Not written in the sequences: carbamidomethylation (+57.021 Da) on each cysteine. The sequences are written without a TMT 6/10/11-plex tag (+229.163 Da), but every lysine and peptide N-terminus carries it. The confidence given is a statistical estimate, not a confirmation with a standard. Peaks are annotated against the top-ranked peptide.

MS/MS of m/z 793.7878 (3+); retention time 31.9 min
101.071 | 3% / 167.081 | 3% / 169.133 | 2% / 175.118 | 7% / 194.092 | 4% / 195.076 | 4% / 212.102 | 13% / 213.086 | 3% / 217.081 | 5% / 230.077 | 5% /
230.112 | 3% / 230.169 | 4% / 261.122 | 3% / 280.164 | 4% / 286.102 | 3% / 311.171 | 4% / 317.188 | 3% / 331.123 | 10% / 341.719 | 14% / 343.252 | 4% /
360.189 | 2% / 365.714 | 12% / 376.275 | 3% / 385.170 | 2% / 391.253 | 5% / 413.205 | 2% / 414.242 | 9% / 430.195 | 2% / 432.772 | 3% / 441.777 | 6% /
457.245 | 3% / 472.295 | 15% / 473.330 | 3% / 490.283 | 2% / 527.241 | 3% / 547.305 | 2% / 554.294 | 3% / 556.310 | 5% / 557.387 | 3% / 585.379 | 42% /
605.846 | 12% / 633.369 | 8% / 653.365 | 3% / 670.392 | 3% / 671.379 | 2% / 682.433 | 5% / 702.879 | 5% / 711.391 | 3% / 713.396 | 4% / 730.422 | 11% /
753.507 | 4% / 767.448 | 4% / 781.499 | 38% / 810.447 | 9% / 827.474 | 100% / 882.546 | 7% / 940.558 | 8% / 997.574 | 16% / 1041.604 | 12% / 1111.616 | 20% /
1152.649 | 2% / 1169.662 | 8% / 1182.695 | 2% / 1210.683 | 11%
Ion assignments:
175.12  y1 +R
633.37  y5
317.19  y5++
730.42  y6 +P
365.71  y6++
827.47  y7 +P
414.24  y7++
940.56  y8 +I
1041.60  y9 +T
1169.66  y10 +Q
343.25  b1 +I
472.30  b2 +E
585.38  b3 +L
682.43  b4 +P
781.50  b5 +V
882.55  b6 +T
997.57  b7 +D
1111.62  b8 +N
1210.68  b9 +V
713.40  y6-NH3
810.45  y7-NH3
557.39  a3
753.51  a5
1182.70  a9
212.10  internal-QT-H2O
217.08  internal-TD
230.08  internal-DN
230.11  internal-QT
261.12  internal-PY
331.12  internal-TDN
360.19  internal-PYV
430.20  internal-VTDN
457.25  internal-PPYV
527.24  internal-PVTDN
554.29  internal-PPPYV
556.31  internal-PPYVV
653.37  internal-PPPYVV
101.07  imm(Q)
230.17  cleaved tag
Proposed peptide: IELPVTDNVQTIPPPYVVR, probability 0.99
Elemental formula: C107[13C]4H180N25[15N]O31
Monoisotopic mass: 2378.3412 Da
Precursor error: +0.1 ppm
Bond coverage: 15 of 18
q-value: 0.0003
Protein match: BRISC and BRCA1 A complex member 1 (BABAM1, A0A8V1AH74)
Position in protein: 268-286
Measured neutral mass: 2378.342 Da
Order not shown by the fragments: P15-V18

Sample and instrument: The sample under study is from Gallus gallus. Experimental condition: strain: specific-pathogen-free chicken; material: bursa of Fabricius; fraction: 5. Proteins were cut into peptides with trypsin. Instrument = Q Exactive Plus; fragmentation = HCD.